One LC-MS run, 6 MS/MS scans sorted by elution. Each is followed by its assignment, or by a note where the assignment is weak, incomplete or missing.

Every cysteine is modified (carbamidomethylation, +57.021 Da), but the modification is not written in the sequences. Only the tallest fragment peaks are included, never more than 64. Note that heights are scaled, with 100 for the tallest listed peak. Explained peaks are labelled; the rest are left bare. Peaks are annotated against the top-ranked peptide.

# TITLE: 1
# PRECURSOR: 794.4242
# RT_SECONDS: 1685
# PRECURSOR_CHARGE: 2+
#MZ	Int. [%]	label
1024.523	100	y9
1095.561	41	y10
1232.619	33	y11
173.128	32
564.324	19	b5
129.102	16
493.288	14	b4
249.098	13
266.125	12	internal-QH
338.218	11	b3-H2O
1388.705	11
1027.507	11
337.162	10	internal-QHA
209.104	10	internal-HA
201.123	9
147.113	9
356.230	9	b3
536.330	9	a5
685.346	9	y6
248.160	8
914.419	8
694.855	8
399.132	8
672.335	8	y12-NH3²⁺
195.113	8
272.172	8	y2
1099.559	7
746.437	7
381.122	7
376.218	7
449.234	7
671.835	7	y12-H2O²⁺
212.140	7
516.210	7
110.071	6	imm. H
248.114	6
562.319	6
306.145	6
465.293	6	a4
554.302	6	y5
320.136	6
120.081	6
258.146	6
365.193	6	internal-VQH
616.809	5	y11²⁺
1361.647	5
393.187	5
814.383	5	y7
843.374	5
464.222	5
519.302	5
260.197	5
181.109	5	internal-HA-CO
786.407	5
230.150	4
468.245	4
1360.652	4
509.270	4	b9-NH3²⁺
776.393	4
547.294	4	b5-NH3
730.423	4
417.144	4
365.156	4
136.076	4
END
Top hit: KVQHAPLEMGPQPR (confidence 0.99)
Modifications: none; Backbone bonds with an ion: 7 of 13; Species: Homo sapiens

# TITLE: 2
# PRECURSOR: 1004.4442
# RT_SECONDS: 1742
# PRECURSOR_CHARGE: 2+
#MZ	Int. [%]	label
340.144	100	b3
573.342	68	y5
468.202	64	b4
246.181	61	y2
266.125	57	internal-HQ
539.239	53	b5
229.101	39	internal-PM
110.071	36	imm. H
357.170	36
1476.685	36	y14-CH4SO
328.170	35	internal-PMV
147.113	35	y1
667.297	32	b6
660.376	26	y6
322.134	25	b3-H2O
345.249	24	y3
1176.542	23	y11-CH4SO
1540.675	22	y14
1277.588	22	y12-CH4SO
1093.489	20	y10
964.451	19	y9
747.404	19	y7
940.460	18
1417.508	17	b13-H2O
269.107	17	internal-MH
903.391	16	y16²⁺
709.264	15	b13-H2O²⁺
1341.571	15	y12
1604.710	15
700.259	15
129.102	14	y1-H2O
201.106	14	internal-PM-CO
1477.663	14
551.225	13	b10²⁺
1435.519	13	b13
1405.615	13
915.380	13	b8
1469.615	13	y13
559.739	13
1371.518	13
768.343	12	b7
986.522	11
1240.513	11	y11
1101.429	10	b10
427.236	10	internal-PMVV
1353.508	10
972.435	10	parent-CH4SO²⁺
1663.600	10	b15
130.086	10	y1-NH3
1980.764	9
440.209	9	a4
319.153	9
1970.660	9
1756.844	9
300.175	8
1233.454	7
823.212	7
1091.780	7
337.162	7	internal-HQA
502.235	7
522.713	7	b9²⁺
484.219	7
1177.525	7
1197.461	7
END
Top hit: AMHQAQTM[Oxidation]EGCSSPMVVK (confidence 0.99)
Modifications: oxidation on M8; Backbone bonds with an ion: 15 of 17; Species: Homo sapiens

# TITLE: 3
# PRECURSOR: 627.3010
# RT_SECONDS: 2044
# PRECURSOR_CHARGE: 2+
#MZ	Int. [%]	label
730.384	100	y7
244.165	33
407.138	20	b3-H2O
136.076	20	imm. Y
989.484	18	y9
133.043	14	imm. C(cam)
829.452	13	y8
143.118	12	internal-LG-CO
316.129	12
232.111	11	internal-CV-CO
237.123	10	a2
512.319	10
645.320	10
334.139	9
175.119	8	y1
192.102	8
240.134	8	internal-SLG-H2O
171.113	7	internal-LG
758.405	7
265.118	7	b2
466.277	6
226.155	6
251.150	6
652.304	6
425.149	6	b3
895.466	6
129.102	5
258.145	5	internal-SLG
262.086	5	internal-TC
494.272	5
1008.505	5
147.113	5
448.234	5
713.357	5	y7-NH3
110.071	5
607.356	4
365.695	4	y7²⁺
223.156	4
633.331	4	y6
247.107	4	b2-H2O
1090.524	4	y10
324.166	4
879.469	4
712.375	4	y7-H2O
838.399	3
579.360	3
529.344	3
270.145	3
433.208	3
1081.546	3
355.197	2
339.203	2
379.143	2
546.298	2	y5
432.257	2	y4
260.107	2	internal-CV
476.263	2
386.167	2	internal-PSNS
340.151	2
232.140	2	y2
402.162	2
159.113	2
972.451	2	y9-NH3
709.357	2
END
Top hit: YTCVPSNSLGR (confidence 0.99)
Modifications: only the fixed ones; Backbone bonds with an ion: 9 of 10; Species: Homo sapiens

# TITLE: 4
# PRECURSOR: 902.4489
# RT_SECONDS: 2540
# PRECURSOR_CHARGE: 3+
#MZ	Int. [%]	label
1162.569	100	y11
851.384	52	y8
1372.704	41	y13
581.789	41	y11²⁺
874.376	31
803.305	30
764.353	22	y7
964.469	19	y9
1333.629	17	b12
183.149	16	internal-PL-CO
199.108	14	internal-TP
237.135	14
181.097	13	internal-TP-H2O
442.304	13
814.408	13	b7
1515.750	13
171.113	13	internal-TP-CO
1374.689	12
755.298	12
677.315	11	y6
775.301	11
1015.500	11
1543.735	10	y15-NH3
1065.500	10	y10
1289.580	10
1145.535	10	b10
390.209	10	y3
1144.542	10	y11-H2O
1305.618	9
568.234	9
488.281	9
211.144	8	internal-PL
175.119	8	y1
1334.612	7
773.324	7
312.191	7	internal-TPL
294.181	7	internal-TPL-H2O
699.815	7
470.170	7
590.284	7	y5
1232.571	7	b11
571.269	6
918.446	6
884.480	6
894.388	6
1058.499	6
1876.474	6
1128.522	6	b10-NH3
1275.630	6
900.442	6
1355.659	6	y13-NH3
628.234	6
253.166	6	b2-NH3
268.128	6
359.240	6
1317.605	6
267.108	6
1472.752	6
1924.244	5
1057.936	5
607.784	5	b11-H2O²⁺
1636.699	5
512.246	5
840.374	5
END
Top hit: LREQGTESR[Deamidated]SSTPLPTISSSAENTR (confidence 0.98)
Modifications: citrullination on R9; Backbone bonds with an ion: 13 of 24; Species: Homo sapiens

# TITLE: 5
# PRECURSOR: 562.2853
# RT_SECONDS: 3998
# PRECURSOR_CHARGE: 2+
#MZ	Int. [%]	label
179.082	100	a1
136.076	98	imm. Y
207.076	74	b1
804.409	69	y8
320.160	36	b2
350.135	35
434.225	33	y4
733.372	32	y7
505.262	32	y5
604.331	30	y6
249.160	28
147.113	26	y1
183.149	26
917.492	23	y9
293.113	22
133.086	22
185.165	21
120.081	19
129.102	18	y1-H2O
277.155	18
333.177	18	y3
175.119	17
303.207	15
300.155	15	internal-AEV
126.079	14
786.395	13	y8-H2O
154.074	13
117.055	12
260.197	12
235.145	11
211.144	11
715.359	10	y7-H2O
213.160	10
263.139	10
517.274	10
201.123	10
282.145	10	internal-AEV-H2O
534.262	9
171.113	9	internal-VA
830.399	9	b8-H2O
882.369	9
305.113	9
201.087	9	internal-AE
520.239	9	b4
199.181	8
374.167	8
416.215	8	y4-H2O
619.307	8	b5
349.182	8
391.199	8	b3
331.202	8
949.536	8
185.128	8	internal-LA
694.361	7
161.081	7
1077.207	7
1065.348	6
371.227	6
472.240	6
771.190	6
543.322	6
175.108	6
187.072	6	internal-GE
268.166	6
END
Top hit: [Carbamyl]-YLAEVATGEK (confidence 0.99)
Modifications: carbamylation on the N-terminus; Backbone bonds with an ion: 8 of 9; Species: Homo sapiens

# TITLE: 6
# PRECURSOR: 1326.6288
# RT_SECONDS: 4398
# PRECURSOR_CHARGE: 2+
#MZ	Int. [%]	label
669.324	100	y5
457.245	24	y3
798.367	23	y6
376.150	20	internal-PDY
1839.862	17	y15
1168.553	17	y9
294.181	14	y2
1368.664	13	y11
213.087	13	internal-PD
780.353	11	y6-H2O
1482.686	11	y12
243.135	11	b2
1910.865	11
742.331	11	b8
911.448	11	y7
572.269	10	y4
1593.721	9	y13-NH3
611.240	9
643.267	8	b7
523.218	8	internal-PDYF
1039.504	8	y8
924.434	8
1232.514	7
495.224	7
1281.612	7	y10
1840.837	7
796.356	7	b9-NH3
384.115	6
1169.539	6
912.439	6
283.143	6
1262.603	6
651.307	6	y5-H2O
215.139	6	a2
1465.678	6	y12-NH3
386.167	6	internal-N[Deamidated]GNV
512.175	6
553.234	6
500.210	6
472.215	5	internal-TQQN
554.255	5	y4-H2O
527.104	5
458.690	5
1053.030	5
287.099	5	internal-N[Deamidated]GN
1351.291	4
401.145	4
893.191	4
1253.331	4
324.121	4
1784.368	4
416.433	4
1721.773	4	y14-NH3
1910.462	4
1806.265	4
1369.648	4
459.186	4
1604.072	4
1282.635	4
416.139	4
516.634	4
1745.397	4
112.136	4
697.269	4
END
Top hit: IEGGN[Deamidated]GNVATQQNSLEQLEPDYFK (confidence 0.75); or IEGGNGN[Deamidated]VATQQNSLEQLEPDYFK (confidence 0.25)
These differ only in where the modification sits.
Species: Homo sapiens

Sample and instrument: The material is from Homo sapiens. Experimental condition: clinical group: histologically normal; time: adult; material: retina; extract: basic reversed-phase peptide fractionation; method: basic reversed-phase fractionation, LTQ Orbitrap Elite; fraction: 03. Protease: trypsin. Fragmentation method: HCD.